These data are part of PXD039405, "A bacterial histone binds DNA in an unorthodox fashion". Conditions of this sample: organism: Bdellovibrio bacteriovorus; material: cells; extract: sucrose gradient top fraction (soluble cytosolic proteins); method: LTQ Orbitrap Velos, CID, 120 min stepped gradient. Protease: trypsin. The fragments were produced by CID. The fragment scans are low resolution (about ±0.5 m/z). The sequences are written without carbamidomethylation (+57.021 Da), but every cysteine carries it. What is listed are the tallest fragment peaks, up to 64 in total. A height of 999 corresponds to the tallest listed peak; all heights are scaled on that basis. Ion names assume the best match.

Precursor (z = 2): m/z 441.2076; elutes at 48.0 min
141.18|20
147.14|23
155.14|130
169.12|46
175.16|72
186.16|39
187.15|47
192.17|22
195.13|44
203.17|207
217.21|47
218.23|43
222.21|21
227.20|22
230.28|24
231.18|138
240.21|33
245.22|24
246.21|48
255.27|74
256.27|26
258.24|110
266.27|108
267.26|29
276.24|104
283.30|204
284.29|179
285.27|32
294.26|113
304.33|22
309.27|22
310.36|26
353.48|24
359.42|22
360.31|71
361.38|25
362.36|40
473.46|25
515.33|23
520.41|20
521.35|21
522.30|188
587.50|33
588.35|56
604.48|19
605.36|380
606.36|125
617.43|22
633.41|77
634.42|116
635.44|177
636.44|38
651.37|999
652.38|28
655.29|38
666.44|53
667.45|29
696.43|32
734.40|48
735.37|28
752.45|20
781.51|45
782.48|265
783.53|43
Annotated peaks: 147.14 is y1, 294.26 is y2, 522.30 is y4, 651.37 is y5, 782.48 is y6, 231.18 is b2, 360.31 is b3, 473.46 is b4, 588.35 is b5, 276.24 is y2-H2O, 633.41 is y5-H2O, 634.42 is y5-NH3, 203.17 is a2, 361.38 is b3 M+1, 652.38 is y5 M+1, 783.53 is y6 M+1
Call: VMELDM(+15.99)K
Conf.: 0.99
Next best: none
Mods: oxidation on M6
Molecular formula: C36H64N8O13S2
Share of listed intensity explained: 47%
Bonds covered: 6 of 6
Measured neutral mass: 880.401 Da